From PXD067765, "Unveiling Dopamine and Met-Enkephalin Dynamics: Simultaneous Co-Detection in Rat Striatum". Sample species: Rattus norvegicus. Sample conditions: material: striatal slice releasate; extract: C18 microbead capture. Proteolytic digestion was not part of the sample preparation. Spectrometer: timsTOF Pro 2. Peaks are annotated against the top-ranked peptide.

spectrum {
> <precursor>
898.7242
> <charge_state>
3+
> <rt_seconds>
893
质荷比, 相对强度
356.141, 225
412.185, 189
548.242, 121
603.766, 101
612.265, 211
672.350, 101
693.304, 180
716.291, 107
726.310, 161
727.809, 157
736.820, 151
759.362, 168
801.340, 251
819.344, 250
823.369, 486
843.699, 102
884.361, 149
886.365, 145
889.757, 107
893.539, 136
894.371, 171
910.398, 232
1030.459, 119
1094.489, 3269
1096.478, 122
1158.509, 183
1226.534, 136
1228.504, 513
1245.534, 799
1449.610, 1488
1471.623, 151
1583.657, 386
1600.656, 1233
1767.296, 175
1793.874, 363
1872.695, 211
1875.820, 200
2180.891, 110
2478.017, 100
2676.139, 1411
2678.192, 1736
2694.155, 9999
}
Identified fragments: [(726.31, "y_5"), (823.37, "y_6 +P"), (412.19, "y_6++"), (910.40, "y_7 +S"), (1094.49, "y_9 +PS"), (612.27, "y_10++ +E"), (1449.61, "y_12 +PE"), (1875.82, "y_16"), (1158.51, "y_20++"), (1245.53, "b_11"), (1471.62, "b_13 +PE"), (1600.66, "b_14 +E"), (759.36, "y_6-CH4SO"), (603.77, "y_10-NH3++"), (716.29, "y_12-H2O++"), (1228.50, "b_11-NH3"), (727.81, "b_13-NH3++"), (1583.66, "b_14-NH3"), (884.36, "b_16-NH3++"), (2694.16, "p"), (356.14, "PEE internal")]
Plausible peptides: {"QSYTSDHPSELPEEPSSPQERM(+15.99)F": "90%"}
Calculated monoisotopic mass: 2693.1551 Da; Cleavages seen: 8 of 22; Protein: Microtubule-associated protein 2 (Map2, P15146); Location: 641-663; Species: Rattus norvegicus; Precursor neutral mass: 2693.151 Da; Residues the ladder does not order: Q1-Y3, T4-H7, P8-L11, P12-E13, P15-S16, Q19-F23